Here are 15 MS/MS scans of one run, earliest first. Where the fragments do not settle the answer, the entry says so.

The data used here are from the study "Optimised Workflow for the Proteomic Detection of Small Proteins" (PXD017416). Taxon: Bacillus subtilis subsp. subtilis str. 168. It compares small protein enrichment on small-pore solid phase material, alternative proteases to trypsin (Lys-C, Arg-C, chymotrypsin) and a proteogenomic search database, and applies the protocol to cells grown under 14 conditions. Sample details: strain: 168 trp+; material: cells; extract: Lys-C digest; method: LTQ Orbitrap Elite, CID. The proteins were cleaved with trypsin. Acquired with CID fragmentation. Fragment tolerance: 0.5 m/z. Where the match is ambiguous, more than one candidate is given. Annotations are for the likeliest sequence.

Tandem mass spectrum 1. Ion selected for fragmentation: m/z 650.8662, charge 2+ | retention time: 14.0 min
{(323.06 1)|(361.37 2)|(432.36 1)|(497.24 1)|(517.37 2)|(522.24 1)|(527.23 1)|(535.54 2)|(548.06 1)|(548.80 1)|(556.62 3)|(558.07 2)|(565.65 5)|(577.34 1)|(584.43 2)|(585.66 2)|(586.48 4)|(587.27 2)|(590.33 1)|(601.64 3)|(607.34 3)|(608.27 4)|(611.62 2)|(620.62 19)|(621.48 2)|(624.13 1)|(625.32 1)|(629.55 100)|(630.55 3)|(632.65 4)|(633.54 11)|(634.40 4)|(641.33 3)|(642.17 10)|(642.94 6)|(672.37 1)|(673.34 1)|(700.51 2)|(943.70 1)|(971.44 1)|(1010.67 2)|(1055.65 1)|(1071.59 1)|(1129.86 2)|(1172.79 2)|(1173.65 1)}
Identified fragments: y3 at 361.37 | y5 at 629.55 | y10 at 1172.79 | parent-H2O²⁺ at 642.17 | y5 iso1 at 630.55 | y10 iso1 at 1173.65
Candidates:
* KTQNEAPK[Carbamyl]LTK, 0.80
* KTQNEAPKLTK[Carbamyl], 0.10
The peaks do not settle the modification site.
From protein: Quinol oxidase subunit 2 (qoxA, P34957)
Location: 240-250
Protein's organism: Bacillus subtilis

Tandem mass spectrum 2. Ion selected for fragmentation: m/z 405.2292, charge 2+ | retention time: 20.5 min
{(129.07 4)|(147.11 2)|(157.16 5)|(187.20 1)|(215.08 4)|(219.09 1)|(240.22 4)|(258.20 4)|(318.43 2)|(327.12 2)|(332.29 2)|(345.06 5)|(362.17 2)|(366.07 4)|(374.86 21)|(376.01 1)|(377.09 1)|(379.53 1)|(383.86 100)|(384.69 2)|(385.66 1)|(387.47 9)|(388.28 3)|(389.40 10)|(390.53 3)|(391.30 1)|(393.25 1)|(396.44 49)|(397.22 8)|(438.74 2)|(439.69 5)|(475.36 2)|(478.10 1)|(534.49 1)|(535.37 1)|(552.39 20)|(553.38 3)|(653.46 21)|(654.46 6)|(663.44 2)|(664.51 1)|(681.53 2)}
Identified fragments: y4 at 389.40 | y5 at 552.39 | y6 at 653.46 | b1 at 157.16 | b2-H2O at 240.22 | parent-H2O²⁺ at 396.44 | y4 iso1 at 390.53 | y5 iso1 at 553.38 | y6 iso1 at 654.46
Candidates:
* [Carbamyl]-LTYGGKK, 0.85
PTMs: carbamylation on the N-terminus
Precursor error: -0.6 ppm
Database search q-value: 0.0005
From protein: Aspartate aminotransferase (aspB, P53001)
Location: 208-214
Protein's organism: Bacillus subtilis
Stretches of unproven order: G4-K7

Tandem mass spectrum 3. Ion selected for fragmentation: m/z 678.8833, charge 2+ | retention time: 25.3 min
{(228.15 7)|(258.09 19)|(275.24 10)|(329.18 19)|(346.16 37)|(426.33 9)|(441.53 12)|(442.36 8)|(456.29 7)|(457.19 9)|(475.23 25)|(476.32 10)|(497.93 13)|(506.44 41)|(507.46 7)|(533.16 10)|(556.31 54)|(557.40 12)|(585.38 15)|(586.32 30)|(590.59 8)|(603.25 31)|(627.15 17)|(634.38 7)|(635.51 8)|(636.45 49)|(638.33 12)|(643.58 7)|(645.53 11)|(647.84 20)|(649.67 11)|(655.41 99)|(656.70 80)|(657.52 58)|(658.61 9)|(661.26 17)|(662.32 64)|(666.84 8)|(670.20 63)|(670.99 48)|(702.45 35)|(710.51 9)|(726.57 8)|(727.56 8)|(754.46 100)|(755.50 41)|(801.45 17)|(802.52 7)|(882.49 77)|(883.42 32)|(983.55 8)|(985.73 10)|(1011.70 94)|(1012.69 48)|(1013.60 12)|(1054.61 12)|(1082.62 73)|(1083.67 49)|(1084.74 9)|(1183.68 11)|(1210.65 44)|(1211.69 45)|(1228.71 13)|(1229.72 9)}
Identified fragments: y2 at 275.24 | y3 at 346.16 | y4 at 475.23 | y5 at 603.25 | y6 at 702.45 | y7 at 801.45 | b5 at 556.31 | b6 at 655.41 | b7 at 754.46 | b8 at 882.49 | b9 at 1011.70 | b9²⁺ at 506.44 | b10 at 1082.62 | b11 at 1210.65 | y2-NH3 at 258.09 | y3-NH3 at 329.18 | y4-H2O at 457.19 | y5-H2O at 585.38 | y5-NH3 at 586.32 | b4-NH3 at 426.33 | b6-NH3 at 638.33 | a9 at 983.55 | a10 at 1054.61 | parent-H2O²⁺ at 670.20 | y4 iso1 at 476.32 | b5 iso1 at 557.40 | b7 iso1 at 755.50 | y7 iso1 at 802.52 | b8 iso1 at 883.42 | b9 iso1 at 1012.69 | b10 iso1 at 1083.67
Candidates:
* [Carbamidomethyl]-TGRAIVVQEAQK, 0.55

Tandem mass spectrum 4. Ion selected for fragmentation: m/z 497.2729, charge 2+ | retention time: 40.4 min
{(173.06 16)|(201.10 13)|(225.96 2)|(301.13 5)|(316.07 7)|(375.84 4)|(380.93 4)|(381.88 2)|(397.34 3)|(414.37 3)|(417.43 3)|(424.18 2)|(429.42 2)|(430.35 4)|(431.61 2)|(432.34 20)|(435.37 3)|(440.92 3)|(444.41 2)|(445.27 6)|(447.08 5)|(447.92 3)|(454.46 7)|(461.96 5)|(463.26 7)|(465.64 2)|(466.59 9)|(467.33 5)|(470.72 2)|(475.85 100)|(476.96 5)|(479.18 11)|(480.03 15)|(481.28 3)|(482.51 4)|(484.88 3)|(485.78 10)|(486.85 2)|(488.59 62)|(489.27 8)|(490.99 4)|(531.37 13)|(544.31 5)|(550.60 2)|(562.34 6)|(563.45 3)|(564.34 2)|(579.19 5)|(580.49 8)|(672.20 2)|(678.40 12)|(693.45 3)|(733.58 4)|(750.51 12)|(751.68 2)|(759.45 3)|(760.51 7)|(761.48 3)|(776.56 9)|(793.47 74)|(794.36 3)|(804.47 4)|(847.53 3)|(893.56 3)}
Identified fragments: y3 at 432.34 | y4 at 531.37 | y5 at 678.40 | y6 at 793.47 | b2 at 201.10 | b4 at 463.26 | b5 at 562.34 | b7 at 847.53 | y3-H2O at 414.37 | b4-H2O at 445.27 | b5-H2O at 544.31 | a2 at 173.06 | parent-H2O²⁺ at 488.59 | y6 iso1 at 794.36
Candidates:
* TVDFVNK[Carbamyl]K, 0.85
PTMs: carbamylation on K7
Precursor error: +2.2 ppm
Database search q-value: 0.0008
From protein: Glucose-6-phosphate isomerase (pgi, P80860)
Location: 357-364
Protein's organism: Bacillus subtilis
Stretches of unproven order: T1-V2, N6-K7

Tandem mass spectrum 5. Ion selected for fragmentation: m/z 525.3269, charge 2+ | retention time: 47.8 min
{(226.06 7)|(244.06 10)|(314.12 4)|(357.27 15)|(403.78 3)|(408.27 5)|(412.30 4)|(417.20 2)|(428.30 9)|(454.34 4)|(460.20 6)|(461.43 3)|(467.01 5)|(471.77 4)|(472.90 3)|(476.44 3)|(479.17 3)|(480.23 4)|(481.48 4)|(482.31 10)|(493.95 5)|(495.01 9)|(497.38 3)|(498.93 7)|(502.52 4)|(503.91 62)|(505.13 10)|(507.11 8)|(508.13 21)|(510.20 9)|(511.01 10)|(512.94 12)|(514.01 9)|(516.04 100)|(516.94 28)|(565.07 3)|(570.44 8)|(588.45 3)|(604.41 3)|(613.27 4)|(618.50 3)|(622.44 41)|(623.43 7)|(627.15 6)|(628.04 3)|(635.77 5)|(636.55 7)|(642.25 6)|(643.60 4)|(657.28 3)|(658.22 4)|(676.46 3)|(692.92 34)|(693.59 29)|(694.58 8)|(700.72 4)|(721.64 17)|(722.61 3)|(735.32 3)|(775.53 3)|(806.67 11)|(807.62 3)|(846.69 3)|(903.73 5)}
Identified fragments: y3 at 412.30 | y5 at 622.44 | y6 at 693.59 | y7 at 806.67 | b2 at 244.06 | b3 at 357.27 | b4 at 428.30 | b7 at 775.53 | b8 at 903.73 | y6-NH3 at 676.46 | parent-H2O²⁺ at 516.04 | y5 iso1 at 623.43 | y6 iso1 at 694.58 | y7 iso1 at 807.62
Candidates:
* [Carbamyl]-SLLAPLHKK, 0.85
PTMs: carbamylation on the N-terminus
Precursor error: -0.1 ppm
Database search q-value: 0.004
From protein: Large ribosomal subunit protein uL2 (rplB, P42919)
Location: 32-40
Protein's organism: Bacillus subtilis
Stretches of unproven order: S1-L2, P5-L6

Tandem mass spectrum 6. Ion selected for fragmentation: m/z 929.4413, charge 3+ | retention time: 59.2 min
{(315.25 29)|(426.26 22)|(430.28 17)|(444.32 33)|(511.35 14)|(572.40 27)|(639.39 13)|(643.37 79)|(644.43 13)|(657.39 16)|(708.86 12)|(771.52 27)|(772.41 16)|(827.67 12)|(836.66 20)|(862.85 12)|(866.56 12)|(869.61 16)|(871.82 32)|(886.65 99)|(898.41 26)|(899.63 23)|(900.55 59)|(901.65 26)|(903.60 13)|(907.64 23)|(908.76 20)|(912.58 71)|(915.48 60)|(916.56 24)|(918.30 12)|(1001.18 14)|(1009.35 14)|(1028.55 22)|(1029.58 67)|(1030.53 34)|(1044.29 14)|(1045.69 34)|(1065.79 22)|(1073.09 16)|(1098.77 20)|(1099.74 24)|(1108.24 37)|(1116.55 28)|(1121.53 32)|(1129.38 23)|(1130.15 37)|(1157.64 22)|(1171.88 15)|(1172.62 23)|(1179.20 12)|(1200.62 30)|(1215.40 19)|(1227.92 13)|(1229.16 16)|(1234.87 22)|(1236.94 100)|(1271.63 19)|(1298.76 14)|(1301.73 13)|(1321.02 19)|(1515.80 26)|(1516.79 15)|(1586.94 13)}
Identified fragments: y3 at 315.25 | y4 at 444.32 | y5 at 572.40 | y6 at 643.37 | y7 at 771.52 | y8 at 900.55 | y9 at 1029.58 | y10 at 1200.62 | y11 at 1271.63 | y16²⁺ at 871.82 | y20²⁺ at 1065.79 | y22²⁺ at 1179.20 | b4 at 430.28 | b6 at 657.39 | b10 at 1045.69 | b11 at 1116.55 | b13 at 1301.73 | b14²⁺ at 708.86 | b15 at 1515.80 | b16 at 1586.94 | b21²⁺ at 1108.24 | b23²⁺ at 1236.94 | b25²⁺ at 1321.02 | y4-H2O at 426.26 | b5-H2O at 511.35 | b6-H2O at 639.39 | b10-NH3 at 1028.55 | y6 iso1 at 644.43 | y7 iso1 at 772.41 | y8 iso1 at 901.65 | y9 iso1 at 1030.53 | b15 iso1 at 1516.79
Candidates:
* TEAQVQSTAEAGQDVAK[Carbamyl]EEQAQEPAK, 0.90
PTMs: carbamylation on K17
Precursor error: +0.7 ppm
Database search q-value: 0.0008
From protein: Dihydrolipoyllysine-residue acetyltransferase component of pyruvate dehydrogenase complex (pdhC, P21883)
Location: 97-122
Protein's organism: Bacillus subtilis
Stretches of unproven order: T1-Q4, V5-Q6, S7-E10, G12-Q13, P24-A25

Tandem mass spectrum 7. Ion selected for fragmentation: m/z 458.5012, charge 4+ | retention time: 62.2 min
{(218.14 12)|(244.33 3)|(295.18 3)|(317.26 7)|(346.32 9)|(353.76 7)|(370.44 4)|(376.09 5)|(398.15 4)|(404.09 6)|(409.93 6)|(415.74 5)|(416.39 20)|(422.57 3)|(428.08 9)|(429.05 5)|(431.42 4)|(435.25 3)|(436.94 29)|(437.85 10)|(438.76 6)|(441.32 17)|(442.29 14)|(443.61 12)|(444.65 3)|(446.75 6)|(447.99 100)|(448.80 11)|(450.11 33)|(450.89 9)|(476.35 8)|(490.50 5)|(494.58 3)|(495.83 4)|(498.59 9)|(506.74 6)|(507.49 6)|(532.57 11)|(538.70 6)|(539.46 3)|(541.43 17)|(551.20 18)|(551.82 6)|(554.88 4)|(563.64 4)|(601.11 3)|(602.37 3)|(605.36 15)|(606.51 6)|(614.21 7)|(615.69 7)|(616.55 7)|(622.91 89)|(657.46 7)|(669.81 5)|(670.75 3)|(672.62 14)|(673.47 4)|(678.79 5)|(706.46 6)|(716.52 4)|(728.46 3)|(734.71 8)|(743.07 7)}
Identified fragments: y2 at 218.14 | y4 at 476.35 | y5 at 605.36 | y6 at 706.46 | y15³⁺ at 551.20 | y8-H2O²⁺ at 436.94 | y12²⁺ or b6 at 672.62 | y5 iso1 at 606.51
Candidates:
* [Carbamyl]-HVAHLARLAITEEEAK, 0.80

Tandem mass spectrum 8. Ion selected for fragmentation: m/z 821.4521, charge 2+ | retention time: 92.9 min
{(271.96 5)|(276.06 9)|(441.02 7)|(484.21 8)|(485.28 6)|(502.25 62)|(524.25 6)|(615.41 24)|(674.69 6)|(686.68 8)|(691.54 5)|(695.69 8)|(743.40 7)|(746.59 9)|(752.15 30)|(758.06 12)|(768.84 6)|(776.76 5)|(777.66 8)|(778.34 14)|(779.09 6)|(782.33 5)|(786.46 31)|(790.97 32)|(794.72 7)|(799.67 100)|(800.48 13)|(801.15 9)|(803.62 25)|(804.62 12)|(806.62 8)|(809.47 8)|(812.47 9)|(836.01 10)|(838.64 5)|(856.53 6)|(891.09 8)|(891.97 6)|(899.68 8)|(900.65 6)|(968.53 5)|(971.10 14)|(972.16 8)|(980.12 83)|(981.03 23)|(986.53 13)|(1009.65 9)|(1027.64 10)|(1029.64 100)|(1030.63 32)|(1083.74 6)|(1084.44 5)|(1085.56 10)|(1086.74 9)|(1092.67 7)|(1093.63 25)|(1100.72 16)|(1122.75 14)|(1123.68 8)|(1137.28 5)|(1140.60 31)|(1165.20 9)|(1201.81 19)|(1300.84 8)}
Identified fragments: y2 at 276.06 | y4 at 502.25 | y5 at 615.41 | y6 at 786.46 | y7 at 899.68 | y8 at 986.53 | y9 at 1100.72 | y10 at 1201.81 | y11 at 1300.84 | b7 at 743.40 | b8 at 856.53 | b9 at 1027.64 | b10 at 1140.60 | y4-H2O at 484.21 | y8-H2O at 968.53 | y9-NH3 at 1083.74 | y12-H2O²⁺ at 691.54 | b5-H2O at 524.25 | b8-H2O at 838.64 | b9-H2O at 1009.65 | b10-H2O at 1122.75 | parent-H2O²⁺ at 812.47 | y7 iso1 at 900.65
Candidates:
* ELVVTNSIK[Carbamyl]LPEEK, 0.90
PTMs: carbamylation on K9
Precursor error: -5.4 ppm
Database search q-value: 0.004
From protein: Ribose-phosphate pyrophosphokinase (prs, P14193)
Location: 272-285
Protein's organism: Bacillus subtilis
Stretches of unproven order: E1-V3, P11-E12, E13-K14

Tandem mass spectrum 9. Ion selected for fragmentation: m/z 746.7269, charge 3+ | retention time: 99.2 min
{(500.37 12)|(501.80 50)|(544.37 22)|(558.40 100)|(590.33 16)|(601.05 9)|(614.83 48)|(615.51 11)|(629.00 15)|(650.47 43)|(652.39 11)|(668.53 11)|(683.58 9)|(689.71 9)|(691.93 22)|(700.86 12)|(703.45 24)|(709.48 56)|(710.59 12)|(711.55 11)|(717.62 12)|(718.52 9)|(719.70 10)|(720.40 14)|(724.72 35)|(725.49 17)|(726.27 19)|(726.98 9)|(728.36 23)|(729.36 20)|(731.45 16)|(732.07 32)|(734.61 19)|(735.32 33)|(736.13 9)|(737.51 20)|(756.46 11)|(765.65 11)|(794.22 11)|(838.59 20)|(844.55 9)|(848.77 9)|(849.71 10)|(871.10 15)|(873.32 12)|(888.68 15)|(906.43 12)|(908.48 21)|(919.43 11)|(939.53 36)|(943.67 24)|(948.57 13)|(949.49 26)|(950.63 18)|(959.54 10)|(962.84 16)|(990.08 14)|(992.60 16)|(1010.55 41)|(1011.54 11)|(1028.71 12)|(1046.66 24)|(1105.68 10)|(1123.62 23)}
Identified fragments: y6 at 652.39 | y7 at 709.48 | y8 at 838.59 | y9 at 939.53 | y10 at 1010.55 | y11 at 1123.62 | b8²⁺ at 501.80 | b9²⁺ at 558.40 | b10²⁺ at 614.83 | b11²⁺ at 650.47 | b12²⁺ at 700.86 | b13²⁺ at 765.65 | b14²⁺ at 794.22 | b15²⁺ at 844.55 | b17²⁺ at 908.48 | b18²⁺ at 990.08 | b19²⁺ at 1046.66 | y7 iso1 at 710.59 | y10 iso1 at 1011.54
Candidates:
* [Carbamyl]-RFHAIGYNILATEGTAGYLK, 0.65

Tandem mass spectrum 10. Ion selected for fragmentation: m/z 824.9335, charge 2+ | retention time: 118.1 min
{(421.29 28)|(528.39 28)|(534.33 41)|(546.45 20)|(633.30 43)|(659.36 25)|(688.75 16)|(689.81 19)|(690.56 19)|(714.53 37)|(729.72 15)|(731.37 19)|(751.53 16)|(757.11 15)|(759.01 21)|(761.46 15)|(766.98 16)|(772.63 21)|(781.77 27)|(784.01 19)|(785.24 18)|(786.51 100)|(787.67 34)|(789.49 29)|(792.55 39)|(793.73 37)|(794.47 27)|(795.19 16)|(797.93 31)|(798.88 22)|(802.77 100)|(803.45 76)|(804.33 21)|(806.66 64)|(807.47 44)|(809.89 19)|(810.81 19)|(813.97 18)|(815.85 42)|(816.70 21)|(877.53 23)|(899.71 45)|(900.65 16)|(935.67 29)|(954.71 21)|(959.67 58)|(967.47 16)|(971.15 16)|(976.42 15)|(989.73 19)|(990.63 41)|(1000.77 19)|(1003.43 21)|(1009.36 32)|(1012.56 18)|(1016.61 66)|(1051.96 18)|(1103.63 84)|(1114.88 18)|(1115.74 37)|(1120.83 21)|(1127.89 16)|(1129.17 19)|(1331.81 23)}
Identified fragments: y7 at 761.46 | y9 at 959.67 | y10 at 1016.61 | y11 at 1115.74 | b3 at 421.29 | b4 at 534.33 | b5 at 633.30 | b6 at 690.56 | b9 at 989.73 | parent-H2O²⁺ at 815.85
Candidates:
* [Carbamyl]-YDVIVGPTTPTPAFK, 0.80

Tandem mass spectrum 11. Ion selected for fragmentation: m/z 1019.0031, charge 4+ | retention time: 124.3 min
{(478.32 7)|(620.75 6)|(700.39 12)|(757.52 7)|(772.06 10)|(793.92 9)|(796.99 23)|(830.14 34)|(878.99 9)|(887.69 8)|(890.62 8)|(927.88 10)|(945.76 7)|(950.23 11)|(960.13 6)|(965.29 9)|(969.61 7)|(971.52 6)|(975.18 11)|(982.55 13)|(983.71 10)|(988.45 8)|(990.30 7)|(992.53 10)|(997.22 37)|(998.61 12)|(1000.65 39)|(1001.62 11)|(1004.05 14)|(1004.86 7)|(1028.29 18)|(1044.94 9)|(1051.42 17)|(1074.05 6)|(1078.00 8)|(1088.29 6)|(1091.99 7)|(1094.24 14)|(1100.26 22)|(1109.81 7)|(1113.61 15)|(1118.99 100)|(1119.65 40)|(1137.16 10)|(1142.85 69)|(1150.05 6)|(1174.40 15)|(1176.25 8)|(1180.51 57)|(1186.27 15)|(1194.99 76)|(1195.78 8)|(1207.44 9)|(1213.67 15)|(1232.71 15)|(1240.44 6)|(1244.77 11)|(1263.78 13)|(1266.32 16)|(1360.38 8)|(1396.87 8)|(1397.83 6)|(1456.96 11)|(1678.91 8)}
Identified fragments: y11 at 1240.44 | y11²⁺ at 620.75 | y17²⁺ at 927.88 | y19²⁺ at 1028.29 | y20²⁺ at 1078.00 | y22²⁺ at 1194.99 | y22³⁺ at 796.99 | y23³⁺ at 830.14 | y24³⁺ at 878.99 | y30³⁺ at 1118.99 | y31³⁺ at 1142.85 | y32³⁺ at 1180.51 | b17²⁺ at 960.13 | b20²⁺ at 1109.81 | b7-H2O at 700.39 | b8-H2O at 757.52 | b18-H2O²⁺ at 1000.65
Candidates:
* LYTGVLAGEQEYNFVPHVTVGQNLSDDEHSDVLGQLK with an M+1 precursor, 0.25
* LYTGVLAGEQEYNFVPHVTVGQN[Deamidated]LSDDEHSDVLGQLK, 0.25
* LYTGVLAGEQEYN[Deamidated]FVPHVTVGQNLSDDEHSDVLGQLK, 0.10
* LYTGVLAGEQEYNFVPHVTVGQ[Deamidated]NLSDDEHSDVLGQLK, 0.05

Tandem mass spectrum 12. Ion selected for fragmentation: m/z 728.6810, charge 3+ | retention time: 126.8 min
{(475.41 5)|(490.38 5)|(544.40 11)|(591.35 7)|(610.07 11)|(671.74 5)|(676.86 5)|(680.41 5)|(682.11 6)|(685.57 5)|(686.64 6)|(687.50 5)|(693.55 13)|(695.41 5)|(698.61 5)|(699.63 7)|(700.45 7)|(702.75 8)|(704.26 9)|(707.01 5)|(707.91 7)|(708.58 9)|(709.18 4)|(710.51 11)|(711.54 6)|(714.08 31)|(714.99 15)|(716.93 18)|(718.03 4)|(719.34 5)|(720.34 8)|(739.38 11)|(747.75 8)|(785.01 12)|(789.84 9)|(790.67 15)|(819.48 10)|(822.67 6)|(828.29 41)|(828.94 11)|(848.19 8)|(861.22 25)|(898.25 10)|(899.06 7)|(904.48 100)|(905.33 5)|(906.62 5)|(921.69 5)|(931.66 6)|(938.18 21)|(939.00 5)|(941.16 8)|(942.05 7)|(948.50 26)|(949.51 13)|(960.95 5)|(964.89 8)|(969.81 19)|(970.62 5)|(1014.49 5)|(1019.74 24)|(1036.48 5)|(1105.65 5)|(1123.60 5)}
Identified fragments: y4 at 490.38 | y5 at 591.35 | y7 at 819.48 | y8 at 948.50 | b6 at 739.38 | b9 at 1036.48 | b10 at 1123.60 | b17²⁺ at 969.81 | b18²⁺ at 1019.74 | b11-H2O²⁺ or y11-NH3²⁺ at 610.07
Candidates:
* [Carbamyl]-HTVDNEPLSSLEDLTDEVK, 0.85
PTMs: carbamylation on the N-terminus
Precursor error: -0.8 ppm
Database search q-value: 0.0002
From protein: Iron-sulfur cluster assembly protein SufD (sufD, O32165)
Location: 62-80
Protein's organism: Bacillus subtilis
Stretches of unproven order: H1-E6, P7-S9, D13-L14, D16-E17

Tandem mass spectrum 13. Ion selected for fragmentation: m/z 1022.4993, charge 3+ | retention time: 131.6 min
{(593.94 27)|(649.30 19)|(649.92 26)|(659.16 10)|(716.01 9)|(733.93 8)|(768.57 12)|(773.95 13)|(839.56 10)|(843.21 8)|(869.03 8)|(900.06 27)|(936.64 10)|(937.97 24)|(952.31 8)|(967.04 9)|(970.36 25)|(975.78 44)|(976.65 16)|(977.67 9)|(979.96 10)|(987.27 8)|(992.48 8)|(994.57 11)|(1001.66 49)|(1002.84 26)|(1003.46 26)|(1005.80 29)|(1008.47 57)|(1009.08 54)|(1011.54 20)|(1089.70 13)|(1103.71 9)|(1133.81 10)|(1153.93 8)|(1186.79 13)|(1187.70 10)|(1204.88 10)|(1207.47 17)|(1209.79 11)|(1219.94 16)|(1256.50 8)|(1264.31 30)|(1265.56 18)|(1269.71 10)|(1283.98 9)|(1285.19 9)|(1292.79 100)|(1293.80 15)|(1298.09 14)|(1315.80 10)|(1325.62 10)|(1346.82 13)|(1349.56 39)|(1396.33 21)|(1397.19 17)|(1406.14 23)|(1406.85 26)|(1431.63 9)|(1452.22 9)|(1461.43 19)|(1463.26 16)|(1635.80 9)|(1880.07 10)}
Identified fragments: none made
Candidates: unknown

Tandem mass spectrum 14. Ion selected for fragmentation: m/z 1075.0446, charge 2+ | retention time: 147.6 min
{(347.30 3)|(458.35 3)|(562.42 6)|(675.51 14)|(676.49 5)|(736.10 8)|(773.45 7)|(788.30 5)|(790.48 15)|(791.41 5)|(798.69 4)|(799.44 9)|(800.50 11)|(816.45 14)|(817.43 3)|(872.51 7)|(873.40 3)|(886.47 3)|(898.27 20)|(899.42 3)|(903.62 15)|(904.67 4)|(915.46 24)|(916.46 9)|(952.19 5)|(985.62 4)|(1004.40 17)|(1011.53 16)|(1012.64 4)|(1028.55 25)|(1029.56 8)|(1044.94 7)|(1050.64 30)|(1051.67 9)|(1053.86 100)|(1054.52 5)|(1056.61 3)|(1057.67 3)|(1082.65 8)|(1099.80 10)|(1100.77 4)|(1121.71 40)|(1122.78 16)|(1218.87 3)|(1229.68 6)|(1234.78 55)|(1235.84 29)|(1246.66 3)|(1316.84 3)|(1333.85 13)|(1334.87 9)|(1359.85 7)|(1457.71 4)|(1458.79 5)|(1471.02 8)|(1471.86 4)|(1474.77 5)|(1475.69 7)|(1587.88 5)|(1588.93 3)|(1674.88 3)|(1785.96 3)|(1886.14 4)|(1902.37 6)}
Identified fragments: y3 at 347.30 | y5 at 562.42 | y6 at 675.51 | y7 at 790.48 | y8 at 903.62 | y9 at 1050.64 | y10 at 1121.71 | y11 at 1234.78 | y12 at 1333.85 | y13 at 1471.02 | y13²⁺ at 736.10 | y14²⁺ at 800.50 | y17²⁺ at 1004.40 | b6 at 816.45 | b7 at 915.46 | b8 at 1028.55 | b10 at 1246.66 | b11 at 1359.85 | b12 at 1474.77 | b13 at 1587.88 | b14 at 1674.88 | y4-NH3 at 458.35 | y7-NH3 at 773.45 | y8-NH3 at 886.47 | y12-NH3 at 1316.84 | b8-NH3 at 1011.53 | b12-NH3 at 1457.71 | b15-NH3 at 1785.96 | a6 at 788.30 | y6 iso1 at 676.49 | y7 iso1 at 791.41 | b6 iso1 at 817.43 | y8 iso1 at 904.67 | b7 iso1 at 916.46 | b8-NH3 iso1 at 1012.64 | b8 iso1 at 1029.56 | y9 iso1 at 1051.67 | y10 iso1 at 1122.78 | y11 iso1 at 1235.84 | y12 iso1 at 1334.87 | b12-NH3 iso1 at 1458.79 | y13 iso1 at 1471.86 | b13 iso1 at 1588.93
Candidates:
* [Carbamyl]-VYEDEHVLAFLDISQVTK, 0.80

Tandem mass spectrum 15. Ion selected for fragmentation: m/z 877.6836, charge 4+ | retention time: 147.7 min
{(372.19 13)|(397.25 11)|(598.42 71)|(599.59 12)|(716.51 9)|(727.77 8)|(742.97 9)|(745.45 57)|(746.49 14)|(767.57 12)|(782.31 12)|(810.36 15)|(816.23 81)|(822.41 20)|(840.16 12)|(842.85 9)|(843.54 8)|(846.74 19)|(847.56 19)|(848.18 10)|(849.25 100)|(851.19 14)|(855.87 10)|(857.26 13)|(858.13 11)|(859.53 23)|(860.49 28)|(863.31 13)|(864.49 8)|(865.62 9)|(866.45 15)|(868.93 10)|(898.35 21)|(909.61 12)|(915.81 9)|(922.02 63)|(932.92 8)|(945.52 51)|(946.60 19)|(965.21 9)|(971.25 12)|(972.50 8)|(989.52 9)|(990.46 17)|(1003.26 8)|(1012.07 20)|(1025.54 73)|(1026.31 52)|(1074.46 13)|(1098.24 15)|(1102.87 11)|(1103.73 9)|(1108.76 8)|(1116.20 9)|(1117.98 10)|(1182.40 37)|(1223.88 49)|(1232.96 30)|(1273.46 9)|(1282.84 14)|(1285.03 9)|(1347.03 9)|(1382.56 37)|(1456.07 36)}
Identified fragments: y3 at 372.19 | y5 at 598.42 | y6 at 745.45 | y7 at 816.23 | y8 at 945.52 | y20³⁺ at 742.97 | b16²⁺ at 932.92 | b17²⁺ at 990.46 | b18²⁺ at 1025.54 | b19²⁺ at 1074.46 | b19³⁺ at 716.51 | b21²⁺ at 1182.40 | b22²⁺ at 1232.96 | b24²⁺ at 1347.03 | b24³⁺ at 898.35 | b25²⁺ at 1382.56 | b25³⁺ at 922.02 | b26²⁺ at 1456.07 | b20-H2O²⁺ at 1108.76 | b22-H2O²⁺ at 1223.88 | b20²⁺ or y30³⁺ at 1117.98 | y5 iso1 at 599.59 | y6 iso1 at 746.49 | y8 iso1 at 946.60
Candidates:
* [Carbamyl]-IFAELLHEGTQFHPSLDAPSETVEAFPEPQK, 0.30